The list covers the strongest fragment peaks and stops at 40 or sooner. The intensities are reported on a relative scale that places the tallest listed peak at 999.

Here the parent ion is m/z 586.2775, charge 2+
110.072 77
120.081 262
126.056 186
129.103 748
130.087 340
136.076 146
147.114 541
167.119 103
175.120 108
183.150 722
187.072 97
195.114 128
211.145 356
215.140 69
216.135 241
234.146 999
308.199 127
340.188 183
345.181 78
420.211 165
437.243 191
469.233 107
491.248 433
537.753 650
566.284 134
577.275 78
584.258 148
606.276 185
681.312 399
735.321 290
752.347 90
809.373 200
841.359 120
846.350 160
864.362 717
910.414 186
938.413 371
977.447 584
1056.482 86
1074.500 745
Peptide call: PPLEEDAGESK - firm, 99%
Error: -0.0 ppm; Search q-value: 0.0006; Neutral mass: 1170.540 Da; Termini: one end was not made by the enzyme; Residues the ladder does not order: none
Peak identities: 129.10 y1-H2O, 130.09 y1-NH3, 147.11 y1, 167.12 a2, 183.15 int PL-CO, 187.07 int DA, 195.11 b2, 211.15 int PL, 216.14 y2-H2O, 234.15 y2, 308.20 b3, 340.19 int PLE, 345.18 y3-H2O, 420.21 y4, 437.24 b4, 469.23 int PLEE, 491.25 y5, 537.75 y10²⁺, 566.28 b5, 577.28 precursor-H2O²⁺, 584.26 int PLEED, 606.28 y6, 681.31 b6, 735.32 y7, 752.35 b7, 809.37 b8, 846.35 y8-H2O, 864.36 y8, 910.41 a9, 938.41 b9, 977.45 y9, 1056.48 y10-H2O, 1074.50 y10

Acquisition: Enzyme used for proteolysis: trypsin. Fragmented by HCD.